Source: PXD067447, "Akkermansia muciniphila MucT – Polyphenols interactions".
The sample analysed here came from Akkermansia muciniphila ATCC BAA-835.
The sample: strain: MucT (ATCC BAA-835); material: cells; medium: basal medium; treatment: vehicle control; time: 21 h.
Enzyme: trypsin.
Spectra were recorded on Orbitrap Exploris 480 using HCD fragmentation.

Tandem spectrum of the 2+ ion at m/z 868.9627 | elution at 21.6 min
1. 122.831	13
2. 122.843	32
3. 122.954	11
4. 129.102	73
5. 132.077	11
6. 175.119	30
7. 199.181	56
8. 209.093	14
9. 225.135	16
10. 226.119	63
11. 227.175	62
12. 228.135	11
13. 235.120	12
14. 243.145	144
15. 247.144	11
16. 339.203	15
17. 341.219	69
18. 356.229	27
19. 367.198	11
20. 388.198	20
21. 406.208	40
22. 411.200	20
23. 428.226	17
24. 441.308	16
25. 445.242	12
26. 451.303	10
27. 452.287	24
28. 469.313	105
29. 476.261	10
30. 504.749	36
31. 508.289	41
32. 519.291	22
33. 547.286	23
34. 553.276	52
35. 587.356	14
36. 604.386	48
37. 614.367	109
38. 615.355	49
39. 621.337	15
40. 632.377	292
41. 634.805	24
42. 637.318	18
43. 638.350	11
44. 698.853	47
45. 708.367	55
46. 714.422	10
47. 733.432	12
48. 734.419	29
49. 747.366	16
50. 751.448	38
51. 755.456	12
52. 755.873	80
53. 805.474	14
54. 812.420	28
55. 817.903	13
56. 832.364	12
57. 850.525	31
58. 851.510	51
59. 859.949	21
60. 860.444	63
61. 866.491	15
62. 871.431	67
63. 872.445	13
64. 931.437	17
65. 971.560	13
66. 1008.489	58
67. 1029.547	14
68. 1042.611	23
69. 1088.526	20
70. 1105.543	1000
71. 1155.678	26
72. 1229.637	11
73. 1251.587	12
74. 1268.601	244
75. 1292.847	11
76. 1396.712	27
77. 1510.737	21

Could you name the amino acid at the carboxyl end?
Residue: arginine (R).

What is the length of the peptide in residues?
Number of residues: 14.

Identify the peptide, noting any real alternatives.
LLNKYPHYAEAYVR
Assignment confidence: very strong

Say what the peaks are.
[(175.119, "y1"), (199.181, "a2"), (227.175, "b2"), (228.135, "internal-LN"), (235.120, "internal-PH"), (243.145, "internal-NK"), (341.219, "b3"), (356.229, "internal-LNK"), (406.208, "internal-NKY"), (451.303, "b4-H2O"), (452.287, "b4-NH3"), (469.313, "b4"), (504.749, "y8 2+"), (508.289, "y4"), (519.291, "internal-LNKY"), (553.276, "y9 2+"), (604.386, "a5"), (614.367, "b5-H2O"), (615.355, "b5-NH3"), (632.377, "b5"), (634.805, "y10 2+"), (698.853, "y11 2+"), (708.367, "y6"), (747.366, "y12-NH3 2+"), (755.873, "y12 2+"), (812.420, "y13 2+"), (859.949, "precursor-H2O 2+"), (860.444, "precursor-NH3 2+"), (866.491, "b7"), (871.431, "y7"), (1008.489, "y8"), (1029.547, "b8"), (1088.526, "y9-NH3"), (1105.543, "y9"), (1229.637, "b10"), (1251.587, "y10-NH3"), (1268.601, "y10"), (1396.712, "y11"), (1510.737, "y12")]

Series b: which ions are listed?
b2, b3, b4, b5, b7, b8 and b10.